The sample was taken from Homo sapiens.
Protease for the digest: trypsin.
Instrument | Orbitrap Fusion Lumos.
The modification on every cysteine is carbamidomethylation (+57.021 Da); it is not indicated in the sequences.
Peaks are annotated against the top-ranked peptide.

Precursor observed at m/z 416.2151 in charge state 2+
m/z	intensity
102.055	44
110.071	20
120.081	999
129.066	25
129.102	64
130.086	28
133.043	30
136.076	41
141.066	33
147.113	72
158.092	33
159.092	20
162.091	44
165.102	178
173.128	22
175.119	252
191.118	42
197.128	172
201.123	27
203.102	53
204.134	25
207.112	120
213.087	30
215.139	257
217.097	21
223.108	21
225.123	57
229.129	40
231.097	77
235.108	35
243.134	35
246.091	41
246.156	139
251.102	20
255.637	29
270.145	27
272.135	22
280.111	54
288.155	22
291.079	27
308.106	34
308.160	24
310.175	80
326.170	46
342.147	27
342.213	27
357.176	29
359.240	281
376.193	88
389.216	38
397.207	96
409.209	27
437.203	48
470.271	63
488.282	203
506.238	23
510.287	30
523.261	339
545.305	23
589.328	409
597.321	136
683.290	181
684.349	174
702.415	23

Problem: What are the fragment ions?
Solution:
120.081,imm. F
129.102,y1-H2O
130.086,y1-NH3
136.076,imm. Y
147.113,y1
207.112,a2
217.097,b2-H2O
235.108,b2
270.145,int SSL-H2O
288.155,int SSL
310.175,y2
397.207,y3
510.287,y4
597.321,y5
684.349,y6

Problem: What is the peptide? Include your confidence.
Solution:
1. FSSLSYK	99%

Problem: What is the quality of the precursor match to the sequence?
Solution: Taking 416.2160 as the calculated m/z, the error equals -2.1 ppm.

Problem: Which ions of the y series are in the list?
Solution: y1, y2, y3, y4, y5 and y6.

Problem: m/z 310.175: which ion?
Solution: Peak at m/z 310.175, assigned y2: the last 2 residues (YK), charge 1+.